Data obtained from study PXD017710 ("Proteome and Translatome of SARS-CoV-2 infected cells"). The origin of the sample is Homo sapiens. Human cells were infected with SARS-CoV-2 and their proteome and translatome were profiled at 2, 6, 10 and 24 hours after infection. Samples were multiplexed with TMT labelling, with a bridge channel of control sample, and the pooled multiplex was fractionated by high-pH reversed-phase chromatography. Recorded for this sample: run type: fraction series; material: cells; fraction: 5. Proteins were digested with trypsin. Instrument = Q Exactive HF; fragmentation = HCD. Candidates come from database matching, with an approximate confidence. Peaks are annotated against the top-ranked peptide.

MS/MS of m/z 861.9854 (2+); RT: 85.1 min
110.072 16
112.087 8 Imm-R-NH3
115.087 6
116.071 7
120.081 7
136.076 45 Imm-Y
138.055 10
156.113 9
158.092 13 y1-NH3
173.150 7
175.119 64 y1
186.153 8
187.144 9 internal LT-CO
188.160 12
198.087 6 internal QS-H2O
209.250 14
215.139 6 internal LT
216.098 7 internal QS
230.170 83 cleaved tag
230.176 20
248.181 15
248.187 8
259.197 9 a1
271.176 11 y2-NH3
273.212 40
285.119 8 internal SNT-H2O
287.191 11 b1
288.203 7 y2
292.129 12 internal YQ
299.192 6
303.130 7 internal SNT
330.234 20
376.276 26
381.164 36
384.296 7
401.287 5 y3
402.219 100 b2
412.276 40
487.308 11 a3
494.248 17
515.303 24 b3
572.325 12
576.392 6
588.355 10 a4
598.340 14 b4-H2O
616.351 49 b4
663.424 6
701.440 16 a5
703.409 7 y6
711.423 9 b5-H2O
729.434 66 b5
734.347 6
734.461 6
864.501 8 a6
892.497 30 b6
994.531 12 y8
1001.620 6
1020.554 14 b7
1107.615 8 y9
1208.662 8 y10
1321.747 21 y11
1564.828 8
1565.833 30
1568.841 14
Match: (tmt)-GDLTLYQSNTILR
Estimated probability: 99%
Modified residues: a TMT 6/10/11-plex tag on the N-terminus
Formula: C73[13C]4H128N19[15N]O24
Monoisotopic mass: 1721.9515 Da
Precursor mass error: +2.8 ppm
Protein's organism: Homo sapiens
Specificity: one end was not made by the enzyme